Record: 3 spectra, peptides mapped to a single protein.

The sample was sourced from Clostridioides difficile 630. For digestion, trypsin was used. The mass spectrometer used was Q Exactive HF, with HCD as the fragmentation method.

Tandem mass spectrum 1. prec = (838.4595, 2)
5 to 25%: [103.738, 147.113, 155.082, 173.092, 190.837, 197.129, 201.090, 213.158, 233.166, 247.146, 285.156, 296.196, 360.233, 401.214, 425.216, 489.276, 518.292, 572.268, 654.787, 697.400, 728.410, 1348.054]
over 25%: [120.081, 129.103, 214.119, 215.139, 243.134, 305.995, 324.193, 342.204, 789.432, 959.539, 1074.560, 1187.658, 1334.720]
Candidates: {"ELVFIDGISLAEEIK": "very high"}
Peak assignments:
  243.134 b2
  215.139 a2
  1074.560 y10
  120.081 Imm-F
  1334.720 y12
  342.204 b3
  959.539 y9
  789.432 y7
  1187.658 y11
  129.103 y1-H2O
  324.193 b3-H2O
  147.113 y1
  247.146 internal-VF
  518.292 y4
  489.276 b4
  213.158 internal-LV

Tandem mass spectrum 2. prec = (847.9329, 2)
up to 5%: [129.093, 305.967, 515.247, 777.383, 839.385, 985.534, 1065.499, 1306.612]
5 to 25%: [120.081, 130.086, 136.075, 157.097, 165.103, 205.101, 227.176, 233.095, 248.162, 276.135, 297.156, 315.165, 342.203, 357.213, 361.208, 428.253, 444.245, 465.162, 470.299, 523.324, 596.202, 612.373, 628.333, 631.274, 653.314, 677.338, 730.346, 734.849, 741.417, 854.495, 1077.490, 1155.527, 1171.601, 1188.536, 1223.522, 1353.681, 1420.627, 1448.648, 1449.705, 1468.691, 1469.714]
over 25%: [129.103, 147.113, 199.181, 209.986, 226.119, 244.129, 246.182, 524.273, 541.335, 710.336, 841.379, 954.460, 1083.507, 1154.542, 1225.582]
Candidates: {"ILDKAAEIMGEYDVK": "very high"}
Peak assignments:
  129.103 y1-H2O
  1154.542 y10
  1225.582 y11
  246.182 y2
  244.129 internal-DK
  841.379 y7
  147.113 y1
  199.181 a2
  954.460 y8
  710.336 y6
  541.335 b5
  1083.507 y9
  524.273 y4
  136.075 Imm-Y
  130.086 y1-NH3
  523.324 b5-H2O
  741.417 b7
  227.176 b2
  361.208 y3
  677.338 y12^2
  1468.691 y13
  612.373 b6
  342.203 b3
  734.849 y13^2
  854.495 b8
  465.162 internal-GEYD
  357.213 internal-LDK
  428.253 internal-LDKA
  1449.705 b13
  315.165 internal-DKA
  1353.681 y12
  1171.601 b11
  653.314 y5
  470.299 b4
  985.534 b9
  1065.499 y9-H2O

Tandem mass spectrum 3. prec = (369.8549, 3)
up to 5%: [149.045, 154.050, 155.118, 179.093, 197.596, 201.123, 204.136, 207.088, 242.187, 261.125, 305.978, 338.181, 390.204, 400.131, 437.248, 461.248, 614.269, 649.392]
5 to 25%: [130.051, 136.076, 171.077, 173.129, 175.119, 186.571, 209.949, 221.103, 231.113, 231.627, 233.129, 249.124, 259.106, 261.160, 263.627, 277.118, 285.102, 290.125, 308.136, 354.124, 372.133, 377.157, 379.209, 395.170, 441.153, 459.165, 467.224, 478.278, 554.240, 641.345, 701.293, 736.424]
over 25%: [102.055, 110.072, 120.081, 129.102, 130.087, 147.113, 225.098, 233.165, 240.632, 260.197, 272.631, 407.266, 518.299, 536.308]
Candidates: {"SM(+15.99)HSLEFIK": "very high"}
Peak assignments:
  120.081 Imm-F
  147.113 y1
  130.087 y1-NH3
  129.102 y1-H2O
  260.197 y2
  110.072 Imm-H
  407.266 y3
  233.165 internal-FI-CO
  102.055 Imm-E
  536.308 y4
  518.299 y4-H2O
  225.098 internal-HS
  459.165 b4
  277.118 internal-EF
  372.133 b3
  249.124 internal-EF-CO
  441.153 b4-H2O
  308.136 b3-CH4SO
  173.129 internal-SL-CO
  395.170 b4-CH4SO
  701.293 b6
  736.424 y6
  554.240 b5-H2O
  171.077 b2-CH4SO
  467.224 internal-HSLE
  285.102 internal-M(+15.99)H
  354.124 b3-H2O
  261.160 internal-FI
  259.106 internal-EF-H2O
  186.571 b3^2
  338.181 internal-HSL
  204.136 y3^2
  242.187 y2-H2O
  207.088 internal-HS-H2O
  437.248 y7^2
  201.123 internal-SL
  649.392 y5
  390.204 internal-LEF

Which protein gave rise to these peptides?
Universal stress protein A (UspA) (CD630_08120, Q18A09).

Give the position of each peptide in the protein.
SMHSLEFIK (16-24), ELVFIDGISLAEEIK (41-55), ILDKAAEIMGEYDVK (64-78).

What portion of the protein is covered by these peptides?
The peptides cover 39 of the 136 residues, i.e. 29%.